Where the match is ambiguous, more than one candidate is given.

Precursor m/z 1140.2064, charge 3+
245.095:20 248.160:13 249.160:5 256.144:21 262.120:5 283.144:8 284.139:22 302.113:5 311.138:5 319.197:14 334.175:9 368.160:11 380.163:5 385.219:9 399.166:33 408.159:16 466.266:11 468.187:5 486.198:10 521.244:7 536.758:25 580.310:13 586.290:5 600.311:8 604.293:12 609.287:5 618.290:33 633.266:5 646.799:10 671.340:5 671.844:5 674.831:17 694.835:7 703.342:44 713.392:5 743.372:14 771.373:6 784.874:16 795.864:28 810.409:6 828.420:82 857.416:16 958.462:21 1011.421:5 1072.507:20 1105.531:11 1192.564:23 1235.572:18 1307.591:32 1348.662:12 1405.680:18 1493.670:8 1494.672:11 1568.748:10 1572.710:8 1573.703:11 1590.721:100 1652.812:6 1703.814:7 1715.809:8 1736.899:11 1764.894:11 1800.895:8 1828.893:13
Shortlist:
1) SQLDRIDPM(+15.99)YLGYFIPWDSFTNYNFATK	99%
Modified residues: oxidation on M9; Chemical formula: C160H224N36O46S; Monoisotopic mass: 3417.6016 Da; Error: -1.2 ppm
Fragment matches: PM(+15.99) internal 245.095, y2 248.160, PW-CO internal 256.144, NF internal 262.120, YF-CO internal 283.144, PW internal 284.139, WD internal 302.113, YF internal 311.138, y3 319.197, YLG internal 334.175, GYF internal 368.160, LDR internal 385.219, PWD internal 399.166, PM(+15.99)Y internal 408.159, y4 466.266, PWDS internal 486.198, PM(+15.99)YL internal 521.244, b9 2+ 536.758, y5 580.310, b5 600.311, b10-H2O 2+ 609.287, b10 2+ 618.290, PWDSF internal 633.266, b11 2+ 674.831, b12-NH3 2+ 694.835, b12 2+ 703.342, b6 713.392, y6 743.372, b13 2+ 784.874, y13 2+ 795.864, b7-H2O 810.409, b7 828.420, y7 857.416, y8 958.462, b9 1072.507, y9 1105.531, y10 1192.564, b10 1235.572, y11 1307.591, b11 1348.662, b12 1405.680, y12 1493.670, y12 13C 1494.672, b13 1568.748, y13-H2O 1572.710, y13-NH3 1573.703, y13 1590.721, y14 1703.814, b14 1715.809, b15-CH4SO 1764.894, a15 1800.895, b15 1828.893

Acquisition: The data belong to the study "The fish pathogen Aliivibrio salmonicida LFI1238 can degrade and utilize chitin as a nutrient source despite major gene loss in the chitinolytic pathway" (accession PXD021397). Organism(s): Aliivibrio salmonicida LFI1238. The sample: strain: LFI1238; medium: minimal medium with 1% beta-chitin as sole carbon source; time: mid-exponential phase. Protein cleavage by trypsin. Spectra from Q Exactive, fragmentation method HCD.